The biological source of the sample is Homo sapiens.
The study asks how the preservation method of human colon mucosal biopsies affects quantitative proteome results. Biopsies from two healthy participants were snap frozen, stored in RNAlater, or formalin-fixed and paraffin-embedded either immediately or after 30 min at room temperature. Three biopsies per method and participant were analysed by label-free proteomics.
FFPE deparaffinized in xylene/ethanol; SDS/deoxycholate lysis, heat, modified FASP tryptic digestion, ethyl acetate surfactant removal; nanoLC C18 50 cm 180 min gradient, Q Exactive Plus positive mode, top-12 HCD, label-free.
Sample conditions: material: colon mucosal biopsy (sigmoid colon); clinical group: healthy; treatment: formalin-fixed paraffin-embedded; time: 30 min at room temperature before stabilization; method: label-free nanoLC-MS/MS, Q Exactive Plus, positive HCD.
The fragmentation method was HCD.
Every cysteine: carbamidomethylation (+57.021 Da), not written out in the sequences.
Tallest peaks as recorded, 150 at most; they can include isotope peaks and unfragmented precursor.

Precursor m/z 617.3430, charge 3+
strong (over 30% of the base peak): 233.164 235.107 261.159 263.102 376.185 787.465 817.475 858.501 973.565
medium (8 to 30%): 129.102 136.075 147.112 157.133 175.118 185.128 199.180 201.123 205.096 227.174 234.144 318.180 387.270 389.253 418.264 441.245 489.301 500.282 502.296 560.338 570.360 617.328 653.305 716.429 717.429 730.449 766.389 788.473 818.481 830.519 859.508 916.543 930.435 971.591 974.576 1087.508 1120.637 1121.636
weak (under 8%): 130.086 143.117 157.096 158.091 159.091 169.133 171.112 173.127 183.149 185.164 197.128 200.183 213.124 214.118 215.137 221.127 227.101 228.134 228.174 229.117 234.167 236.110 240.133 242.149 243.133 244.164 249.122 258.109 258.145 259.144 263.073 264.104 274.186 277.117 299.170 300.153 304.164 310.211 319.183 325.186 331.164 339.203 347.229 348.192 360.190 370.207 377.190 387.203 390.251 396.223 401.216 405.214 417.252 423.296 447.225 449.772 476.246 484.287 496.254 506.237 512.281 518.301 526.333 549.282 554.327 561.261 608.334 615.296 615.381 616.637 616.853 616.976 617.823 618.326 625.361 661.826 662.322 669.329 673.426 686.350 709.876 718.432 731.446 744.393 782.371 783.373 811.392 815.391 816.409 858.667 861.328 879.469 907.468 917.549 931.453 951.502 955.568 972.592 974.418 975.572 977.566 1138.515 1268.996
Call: YNPNKIFGVTTLDIVR (0.99)
Precursor error: -1.4 ppm
Cleavages seen: 10 of 15
Protein match: Malate dehydrogenase, mitochondrial (MDH2, P40926)
Location: 161-176
Organism: Homo sapiens
Observed mass: 1849.007 Da
Residues the ladder does not order: Y1-I6
Matched peaks: immonium Y = 136.075; y1-17 = 158.091; y1 = 175.118; internal GVT-18 = 240.133; internal GVT = 258.145; y2 = 274.186; b5-18^2 = 300.153; internal FGV = 304.164; internal IFG = 318.180; internal IFG iso1 = 319.183; y3 = 387.270; internal KIF = 389.253; internal FGVT = 405.214; y8-18^2 = 449.772; y4-18 = 484.287; y4 = 502.296; y5 = 615.381; y6 = 716.429; y7 = 817.475; y7 iso1 = 818.481; y8 = 916.543; y8 iso1 = 917.549; y9 = 973.565; y9 iso1 = 974.576; y9 iso2 = 975.572; y10 = 1120.637; y10 iso1 = 1121.636